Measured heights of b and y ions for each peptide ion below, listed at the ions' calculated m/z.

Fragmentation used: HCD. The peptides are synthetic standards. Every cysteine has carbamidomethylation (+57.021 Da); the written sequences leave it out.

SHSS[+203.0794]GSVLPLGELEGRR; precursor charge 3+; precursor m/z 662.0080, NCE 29
mz: 175.119 | y: 6 | ion: y1
mz: 194.624 | y: 1 | ion: y3++
mz: 225.098 | y: 100 | ion: b2
mz: 312.130 | y: 15 | ion: b3
mz: 315.688 | y: 3 | ion: y5++
mz: 388.242 | y: 4 | ion: y3
mz: 513.788 | y: 7 | ion: y9++
mz: 570.330 | y: 2 | ion: y10++
mz: 619.864 | y: 3 | ion: y11++
mz: 663.380 | y: 6 | ion: y12++
mz: 691.891 | y: 18 | ion: y13++
mz: 836.947 | y: 6 | ion: y14++
mz: 880.463 | y: 23 | ion: y15++
mz: 1026.569 | y: 3 | ion: y9

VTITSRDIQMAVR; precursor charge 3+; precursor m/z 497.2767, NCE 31
mz: 175.119 | y: 6 | ion: y1
mz: 201.123 | y: 14 | ion: b2
mz: 345.224 | y: 3 | ion: y3
mz: 476.265 | y: 5 | ion: y4
mz: 494.771 | y: 1 | ion: y8++
mz: 538.287 | y: 12 | ion: y9++
mz: 573.303 | y: 2 | ion: b10++
mz: 588.811 | y: 58 | ion: y10++
mz: 604.324 | y: 3 | ion: y5
mz: 645.353 | y: 100 | ion: y11++
mz: 695.877 | y: 62 | ion: y12++
mz: 717.408 | y: 3 | ion: y6
mz: 773.415 | y: 1 | ion: b7
mz: 832.435 | y: 2 | ion: y7

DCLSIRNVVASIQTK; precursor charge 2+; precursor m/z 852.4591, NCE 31
mz: 147.113 | y: 32 | ion: y1
mz: 248.160 | y: 100 | ion: y2
mz: 276.065 | y: 26 | ion: b2
mz: 376.219 | y: 49 | ion: y3
mz: 389.149 | y: 8 | ion: b3
mz: 476.181 | y: 7 | ion: b4
mz: 479.742 | y: 22 | ion: b8++
mz: 489.303 | y: 20 | ion: y4
mz: 529.277 | y: 19 | ion: b9++
mz: 558.330 | y: 5 | ion: y10++
mz: 564.795 | y: 14 | ion: b10++
mz: 576.335 | y: 32 | ion: y5
mz: 589.265 | y: 2 | ion: b5
mz: 608.311 | y: 12 | ion: b11++
mz: 614.872 | y: 2 | ion: y11++
mz: 647.372 | y: 37 | ion: y6
mz: 658.388 | y: 8 | ion: y12++
mz: 714.930 | y: 3 | ion: y13++
mz: 728.882 | y: 3 | ion: b13++
mz: 745.366 | y: 8 | ion: b6
mz: 746.441 | y: 12 | ion: y7
mz: 779.406 | y: 7 | ion: b14++
mz: 794.946 | y: 61 | ion: y14++
mz: 859.409 | y: 8 | ion: b7
mz: 958.477 | y: 28 | ion: b8
mz: 1057.546 | y: 44 | ion: b9
mz: 1115.653 | y: 5 | ion: y10
mz: 1128.583 | y: 42 | ion: b10
mz: 1215.615 | y: 43 | ion: b11
mz: 1315.769 | y: 4 | ion: y12
mz: 1328.699 | y: 60 | ion: b12
mz: 1456.758 | y: 38 | ion: b13
mz: 1557.805 | y: 10 | ion: b14

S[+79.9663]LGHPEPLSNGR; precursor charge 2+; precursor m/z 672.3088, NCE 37
mz: 175.119 | y: 3 | ion: y1
mz: 232.140 | y: 1 | ion: y2
mz: 322.180 | y: 2 | ion: y6++
mz: 433.215 | y: 3 | ion: y4
mz: 435.227 | y: 2 | ion: y8++
mz: 475.170 | y: 2 | ion: b4
mz: 503.757 | y: 5 | ion: y9++
mz: 546.299 | y: 1 | ion: y5
mz: 643.352 | y: 37 | ion: y6
mz: 772.395 | y: 7 | ion: y7
mz: 869.448 | y: 100 | ion: y8
mz: 1006.506 | y: 2 | ion: y9
mz: 1063.528 | y: 1 | ion: y10

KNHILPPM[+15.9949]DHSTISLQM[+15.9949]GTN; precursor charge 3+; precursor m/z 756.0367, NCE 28
mz: 133.061 | y: 79 | ion: y1
mz: 234.108 | y: 36 | ion: y2
mz: 243.145 | y: 9 | ion: b2
mz: 291.130 | y: 17 | ion: y3
mz: 380.204 | y: 17 | ion: b3
mz: 438.165 | y: 34 | ion: y4
mz: 493.288 | y: 40 | ion: b4
mz: 566.224 | y: 13 | ion: y5
mz: 600.303 | y: 6 | ion: b10++
mz: 606.372 | y: 100 | ion: b5
mz: 643.819 | y: 8 | ion: b11++
mz: 694.343 | y: 17 | ion: b12++
mz: 750.885 | y: 42 | ion: b13++
mz: 766.340 | y: 9 | ion: y7
mz: 794.401 | y: 45 | ion: b14++
mz: 830.869 | y: 8 | ion: y15++
mz: 850.943 | y: 70 | ion: b15++
mz: 914.972 | y: 100 | ion: b16++
mz: 980.472 | y: 8 | ion: y9
mz: 988.490 | y: 30 | ion: b17++
mz: 1017.001 | y: 17 | ion: b18++
mz: 1067.504 | y: 8 | ion: y10

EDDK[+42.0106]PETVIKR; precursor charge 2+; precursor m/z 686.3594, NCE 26
mz: 175.119 | y: 6 | ion: y1
mz: 303.214 | y: 3 | ion: y2
mz: 416.298 | y: 5 | ion: y3
mz: 421.758 | y: 9 | ion: y7++
mz: 506.811 | y: 30 | ion: y8++
mz: 515.366 | y: 3 | ion: y4
mz: 530.209 | y: 11 | ion: b4
mz: 564.325 | y: 21 | ion: y9++
mz: 616.414 | y: 7 | ion: y5
mz: 621.838 | y: 7 | ion: y10++
mz: 745.457 | y: 4 | ion: y6
mz: 842.509 | y: 100 | ion: y7
mz: 1012.615 | y: 3 | ion: y8
mz: 1127.642 | y: 3 | ion: y9

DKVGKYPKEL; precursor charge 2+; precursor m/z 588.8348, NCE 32
mz: 132.102 | y: 6 | ion: y1
mz: 244.129 | y: 72 | ion: b2
mz: 261.145 | y: 10 | ion: y2
mz: 325.181 | y: 30 | ion: y5++
mz: 343.198 | y: 45 | ion: b3
mz: 458.766 | y: 15 | ion: b8++
mz: 467.274 | y: 13 | ion: y8++
mz: 486.292 | y: 97 | ion: y4
mz: 523.287 | y: 45 | ion: b9++
mz: 528.314 | y: 17 | ion: b5
mz: 531.321 | y: 21 | ion: y9++
mz: 649.356 | y: 34 | ion: y5
mz: 691.377 | y: 28 | ion: b6
mz: 834.472 | y: 100 | ion: y7
mz: 916.525 | y: 12 | ion: b8
mz: 933.540 | y: 75 | ion: y8

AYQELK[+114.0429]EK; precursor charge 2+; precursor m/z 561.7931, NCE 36
mz: 147.113 | y: 16 | ion: y1
mz: 235.108 | y: 39 | ion: b2
mz: 276.155 | y: 27 | ion: y2
mz: 363.166 | y: 15 | ion: b3
mz: 492.209 | y: 8 | ion: b4
mz: 518.293 | y: 96 | ion: y3
mz: 631.377 | y: 80 | ion: y4
mz: 760.420 | y: 100 | ion: y5
mz: 888.479 | y: 64 | ion: y6

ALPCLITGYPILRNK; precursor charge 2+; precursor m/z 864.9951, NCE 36
mz: 147.113 | y: 3 | ion: y1
mz: 185.128 | y: 4 | ion: b2
mz: 261.156 | y: 2 | ion: y2
mz: 282.181 | y: 2 | ion: b3
mz: 417.257 | y: 7 | ion: y3
mz: 442.212 | y: 9 | ion: b4
mz: 530.341 | y: 7 | ion: y4
mz: 555.296 | y: 7 | ion: b5
mz: 643.425 | y: 2 | ion: y5
mz: 740.478 | y: 56 | ion: y6
mz: 772.935 | y: 13 | ion: y13++
mz: 903.541 | y: 14 | ion: y7
mz: 960.562 | y: 54 | ion: y8
mz: 1061.610 | y: 100 | ion: y9
mz: 1174.694 | y: 53 | ion: y10
mz: 1287.778 | y: 28 | ion: y11
mz: 1447.809 | y: 9 | ion: y12
mz: 1544.862 | y: 7 | ion: y13